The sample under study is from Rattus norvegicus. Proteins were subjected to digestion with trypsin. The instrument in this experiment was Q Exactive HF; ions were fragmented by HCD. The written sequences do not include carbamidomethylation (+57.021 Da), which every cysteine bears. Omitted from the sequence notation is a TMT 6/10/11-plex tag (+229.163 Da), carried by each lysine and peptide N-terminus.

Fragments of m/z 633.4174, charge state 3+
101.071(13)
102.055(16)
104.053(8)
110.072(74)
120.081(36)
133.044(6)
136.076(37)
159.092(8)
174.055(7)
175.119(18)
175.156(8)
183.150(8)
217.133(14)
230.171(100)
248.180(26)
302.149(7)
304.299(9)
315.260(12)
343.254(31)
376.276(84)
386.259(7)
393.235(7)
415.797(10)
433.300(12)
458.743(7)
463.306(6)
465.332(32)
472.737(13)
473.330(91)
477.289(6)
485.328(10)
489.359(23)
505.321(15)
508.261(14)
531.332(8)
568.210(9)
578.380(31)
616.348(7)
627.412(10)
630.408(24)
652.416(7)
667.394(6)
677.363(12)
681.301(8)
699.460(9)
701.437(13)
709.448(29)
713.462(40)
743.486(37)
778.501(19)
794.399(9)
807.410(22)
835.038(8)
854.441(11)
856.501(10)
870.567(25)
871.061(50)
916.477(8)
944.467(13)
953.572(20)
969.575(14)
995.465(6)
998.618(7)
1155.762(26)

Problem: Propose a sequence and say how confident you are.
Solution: LTSVLPEVKPK, probability 99%

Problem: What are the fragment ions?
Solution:
ion	m/z
y1	376.276
y2	473.330
y3++	415.797
y4++	465.332
y6	1155.762
y6++	578.380
y10++	778.501
b1	343.254
b3	531.332
b4	630.408
b5	743.486
b7	969.575
b9++	713.462
a1	315.260
precursor-H2O+++	627.412
immonium E	102.055
intact tag	230.171

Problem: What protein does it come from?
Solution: Histone-lysine N-methyltransferase 2D (Kmt2d, A0A0G2JVD6), residues 3088 to 3098.

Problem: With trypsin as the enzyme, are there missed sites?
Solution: No, none.

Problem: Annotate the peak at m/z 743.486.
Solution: The signal at m/z 743.486 is annotated b5: the first 5 residues (LTSVL), charge 1+.

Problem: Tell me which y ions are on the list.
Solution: y1, y2, y3, y4, y6 and y10.